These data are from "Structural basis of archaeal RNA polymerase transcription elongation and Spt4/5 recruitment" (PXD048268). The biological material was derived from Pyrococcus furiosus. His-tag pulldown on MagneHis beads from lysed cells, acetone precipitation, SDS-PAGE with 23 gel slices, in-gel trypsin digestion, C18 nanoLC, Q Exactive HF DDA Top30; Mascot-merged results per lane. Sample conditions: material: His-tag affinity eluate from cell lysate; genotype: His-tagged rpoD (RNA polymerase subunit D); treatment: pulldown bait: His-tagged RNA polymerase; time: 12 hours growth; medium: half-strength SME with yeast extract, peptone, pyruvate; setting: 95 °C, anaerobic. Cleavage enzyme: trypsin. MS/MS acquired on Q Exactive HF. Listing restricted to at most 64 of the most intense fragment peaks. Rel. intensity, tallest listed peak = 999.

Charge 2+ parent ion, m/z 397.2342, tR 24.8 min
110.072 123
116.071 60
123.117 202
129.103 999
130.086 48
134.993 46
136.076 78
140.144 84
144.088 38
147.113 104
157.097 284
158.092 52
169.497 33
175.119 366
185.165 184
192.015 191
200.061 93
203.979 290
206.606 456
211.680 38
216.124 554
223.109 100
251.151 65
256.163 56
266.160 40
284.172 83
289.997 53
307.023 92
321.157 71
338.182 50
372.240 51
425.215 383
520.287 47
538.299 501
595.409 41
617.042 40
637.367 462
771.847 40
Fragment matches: 129.103 -> a2; 136.076 -> imm(Y); 157.097 -> b2; 158.092 -> y1-NH3; 175.119 -> y1; 256.163 -> b3; 321.157 -> y2-NH3; 338.182 -> y2; 425.215 -> y3; 520.287 -> y4-H2O; 538.299 -> y4; 637.367 -> y5
Ranking: {"GVVLSYR": 0.99}
Formula: C36H60N10O10 | Monoisotopic mass: 792.4494 Da | Error: +5.6 ppm | Matched intensity: 52% | Bonds covered: 5 of 6 | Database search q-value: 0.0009 | From protein: Large ribosomal subunit protein eL33 (rpl35ae, Q8TZV6) | Residues: 5-11 | Residues the ladder does not order: G1-V2